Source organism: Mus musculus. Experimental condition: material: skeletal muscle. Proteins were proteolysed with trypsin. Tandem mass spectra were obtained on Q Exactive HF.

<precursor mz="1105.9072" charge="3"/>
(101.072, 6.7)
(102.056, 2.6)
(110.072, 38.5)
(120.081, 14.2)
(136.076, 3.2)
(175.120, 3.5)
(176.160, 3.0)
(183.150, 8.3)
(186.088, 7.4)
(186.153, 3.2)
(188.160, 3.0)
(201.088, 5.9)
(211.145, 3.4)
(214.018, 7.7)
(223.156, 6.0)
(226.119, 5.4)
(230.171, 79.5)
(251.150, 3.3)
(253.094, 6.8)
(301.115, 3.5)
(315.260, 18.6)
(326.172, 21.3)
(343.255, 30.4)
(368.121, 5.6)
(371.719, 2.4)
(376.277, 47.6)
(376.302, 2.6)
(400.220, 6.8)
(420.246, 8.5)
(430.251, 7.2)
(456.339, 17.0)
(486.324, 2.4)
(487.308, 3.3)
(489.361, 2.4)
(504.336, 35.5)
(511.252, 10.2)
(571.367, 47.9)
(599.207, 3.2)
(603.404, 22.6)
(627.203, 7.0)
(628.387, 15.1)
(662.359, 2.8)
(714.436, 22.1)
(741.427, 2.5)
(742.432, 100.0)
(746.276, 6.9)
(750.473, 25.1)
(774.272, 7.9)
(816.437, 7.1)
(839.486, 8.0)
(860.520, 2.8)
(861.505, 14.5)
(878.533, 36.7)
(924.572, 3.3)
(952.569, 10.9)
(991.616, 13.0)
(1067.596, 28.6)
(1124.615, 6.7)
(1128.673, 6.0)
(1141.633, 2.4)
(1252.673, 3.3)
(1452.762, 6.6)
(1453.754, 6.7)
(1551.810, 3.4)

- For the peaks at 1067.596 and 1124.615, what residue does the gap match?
  Gap 57.019: glycine (G), residue mass 57.021.

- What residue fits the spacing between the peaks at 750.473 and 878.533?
  The spacing of 128.060 matches glutamine (Q), whose residue mass is 128.059.

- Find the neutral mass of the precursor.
  (m/z − 1.00728) × 3 = 3314.700 Da.

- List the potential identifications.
  (+229.16)-LLDGNPLDGQAEVFGSDDDHIQFVQK(+229.16), 99%

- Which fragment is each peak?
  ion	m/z
y1	376.277
y2	504.336
y3	603.404
y4	750.473
y5	878.533
y6	991.616
y7	1128.673
b1	343.255
b2	456.339
b3	571.367
b4	628.387
b5	742.432
b6	839.486
b7	952.569
b8	1067.596
b9	1124.615
b10	1252.673
b12	1452.762
y2-H2O	486.324
y2-NH3	487.308
y5-NH3	861.505
a1	315.260
a5	714.436
a7	924.572
int. PL-CO	183.150
int. GQ	186.088
int. AE	201.088
int. PL	211.145
int. HI-CO	223.156
int. HI	251.150
int. DH	253.094
int. DGQ	301.115
int. PLD	326.172
int. DDH	368.121
int. PLDGQ	511.252
immonium Q	101.072
immonium E	102.056
immonium H	110.072
immonium F	120.081
whole tag	230.171
b12 M+1	1453.754

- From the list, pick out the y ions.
  y1, y2, y3, y4, y5, y6 and y7.

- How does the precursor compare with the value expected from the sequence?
  The mass error is +5.2 ppm, as the calculated m/z is 1105.9014.

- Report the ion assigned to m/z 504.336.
  The peak at m/z 504.336 is the ion y2, which here means the last 2 residues (QK), charge 1+.